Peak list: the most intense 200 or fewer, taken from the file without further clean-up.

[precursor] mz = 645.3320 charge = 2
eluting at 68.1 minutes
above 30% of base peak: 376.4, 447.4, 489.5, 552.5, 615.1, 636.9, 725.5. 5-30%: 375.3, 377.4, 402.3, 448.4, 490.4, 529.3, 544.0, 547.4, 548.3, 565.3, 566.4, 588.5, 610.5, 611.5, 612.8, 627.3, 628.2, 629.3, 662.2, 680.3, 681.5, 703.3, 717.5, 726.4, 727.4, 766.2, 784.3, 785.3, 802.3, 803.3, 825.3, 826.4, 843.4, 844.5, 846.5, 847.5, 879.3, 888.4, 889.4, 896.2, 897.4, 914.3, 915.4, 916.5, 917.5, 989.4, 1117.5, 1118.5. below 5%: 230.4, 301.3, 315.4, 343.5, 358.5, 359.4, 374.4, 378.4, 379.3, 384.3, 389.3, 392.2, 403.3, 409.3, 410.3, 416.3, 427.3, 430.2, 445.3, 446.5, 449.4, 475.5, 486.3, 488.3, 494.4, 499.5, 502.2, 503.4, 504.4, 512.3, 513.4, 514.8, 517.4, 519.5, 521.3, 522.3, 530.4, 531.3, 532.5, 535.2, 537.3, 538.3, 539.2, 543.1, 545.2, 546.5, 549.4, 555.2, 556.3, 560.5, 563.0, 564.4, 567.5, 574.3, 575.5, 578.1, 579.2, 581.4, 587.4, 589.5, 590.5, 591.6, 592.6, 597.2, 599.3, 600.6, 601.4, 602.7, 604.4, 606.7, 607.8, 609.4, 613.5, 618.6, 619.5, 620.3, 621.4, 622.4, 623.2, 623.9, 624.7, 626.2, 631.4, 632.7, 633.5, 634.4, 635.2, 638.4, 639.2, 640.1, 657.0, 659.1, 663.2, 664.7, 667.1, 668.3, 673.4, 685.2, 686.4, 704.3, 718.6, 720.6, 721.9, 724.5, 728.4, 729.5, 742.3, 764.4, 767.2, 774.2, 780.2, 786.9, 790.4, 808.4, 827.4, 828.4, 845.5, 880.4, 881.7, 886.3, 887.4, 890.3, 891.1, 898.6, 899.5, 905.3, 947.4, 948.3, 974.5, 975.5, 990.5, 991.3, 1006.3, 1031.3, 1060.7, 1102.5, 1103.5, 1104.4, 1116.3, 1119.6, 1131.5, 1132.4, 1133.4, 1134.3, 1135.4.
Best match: SVNTYDYAK(tmt), probability 99%
PTMs: a TMT 6/10/11-plex tag on K9 | Theoretical neutral mass: 1288.6502 Da | Error: -0.6 ppm | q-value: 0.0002 | Protein's organism: Mus musculus
Peaks accounted for: y1 (376.4), y7^2 (552.5), y4 (725.5), y2 (447.4), y3 (610.5), y4 isotope (726.4), b5-H2O (547.4), b8-NH3 (897.4), y5 (888.4), y2 isotope (448.4), b5 (565.3), y1 isotope (377.4), b7 (843.4), b6 (680.3), b8 (914.3), b4 (402.3), y5 isotope (889.4), y3 isotope (611.5), b7-H2O (825.3), b7 isotope (844.5), b6 isotope (681.5), b5 isotope (566.4), b8-NH3 isotope (898.6), b3 (301.3), b4-H2O (384.3), b4 isotope (403.3)

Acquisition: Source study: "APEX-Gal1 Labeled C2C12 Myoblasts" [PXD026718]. Species sampled: Mus musculus. Sample conditions: strain: C2C12; material: myoblast cells; treatment: APEX-galectin-1 proximity labeling; extract: streptavidin enrichment of biotinylated proteins. The protein sample was treated with trypsin for digestion. The instrument was Orbitrap Fusion, and the fragmentation method was CID. Low-resolution MS/MS; allow 0.5 m/z on fragment masses.